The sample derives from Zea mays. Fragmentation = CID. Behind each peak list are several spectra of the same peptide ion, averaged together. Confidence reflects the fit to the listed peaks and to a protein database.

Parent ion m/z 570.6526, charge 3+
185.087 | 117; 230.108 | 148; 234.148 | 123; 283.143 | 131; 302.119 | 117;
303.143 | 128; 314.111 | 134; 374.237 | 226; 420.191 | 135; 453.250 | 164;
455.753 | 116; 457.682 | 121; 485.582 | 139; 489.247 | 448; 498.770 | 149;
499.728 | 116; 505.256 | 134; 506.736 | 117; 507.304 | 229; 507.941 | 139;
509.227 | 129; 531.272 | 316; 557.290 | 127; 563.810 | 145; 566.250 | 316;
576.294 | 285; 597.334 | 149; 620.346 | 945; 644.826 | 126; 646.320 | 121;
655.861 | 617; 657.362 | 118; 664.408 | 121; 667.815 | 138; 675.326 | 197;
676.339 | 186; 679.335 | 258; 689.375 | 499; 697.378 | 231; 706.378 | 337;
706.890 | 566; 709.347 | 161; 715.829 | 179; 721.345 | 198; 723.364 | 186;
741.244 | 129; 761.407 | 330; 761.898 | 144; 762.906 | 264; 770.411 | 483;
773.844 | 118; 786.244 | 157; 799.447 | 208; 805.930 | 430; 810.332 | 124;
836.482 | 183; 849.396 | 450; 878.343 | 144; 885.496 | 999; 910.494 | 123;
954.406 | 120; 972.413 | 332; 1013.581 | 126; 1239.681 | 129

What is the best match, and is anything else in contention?
VAQTAPEKPVLSN[+0.9840]GVAK
Estimated probability: 0.99

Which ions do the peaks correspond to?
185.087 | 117 ?; 230.108 | 148 internal-QT; 234.148 | 123 ?; 283.143 | 131 ?; 302.119 | 117 ?;
303.143 | 128 ?; 314.111 | 134 ?; 374.237 | 226 y4; 420.191 | 135 ?; 453.250 | 164 b5-H2O;
455.753 | 116 ?; 457.682 | 121 ?; 485.582 | 139 ?; 489.247 | 448 ?; 498.770 | 149 ?;
499.728 | 116 ?; 505.256 | 134 ?; 506.736 | 117 ?; 507.304 | 229 y10(2+); 507.941 | 139 ?;
509.227 | 129 ?; 531.272 | 316 ?; 557.290 | 127 ?; 563.810 | 145 ?; 566.250 | 316 ?;
576.294 | 285 y6; 597.334 | 149 ?; 620.346 | 945 y12(2+); 644.826 | 126 ?; 646.320 | 121 ?;
655.861 | 617 y13(2+); 657.362 | 118 ?; 664.408 | 121 ?; 667.815 | 138 ?; 675.326 | 197 ?;
676.339 | 186 ?; 679.335 | 258 b7-H2O; 689.375 | 499 y7; 697.378 | 231 ?; 706.378 | 337 y14(2+);
706.890 | 566 y14(2+) 13C; 709.347 | 161 ?; 715.829 | 179 ?; 721.345 | 198 ?; 723.364 | 186 ?;
741.244 | 129 ?; 761.407 | 330 y15-H2O(2+); 761.898 | 144 y15-NH3(2+); 762.906 | 264 ?; 770.411 | 483 y15(2+);
773.844 | 118 ?; 786.244 | 157 ?; 799.447 | 208 ?; 805.930 | 430 y16(2+); 810.332 | 124 ?;
836.482 | 183 ?; 849.396 | 450 ?; 878.343 | 144 ?; 885.496 | 999 y9; 910.494 | 123 ?;
954.406 | 120 ?; 972.413 | 332 ?; 1013.581 | 126 y10; 1239.681 | 129 y12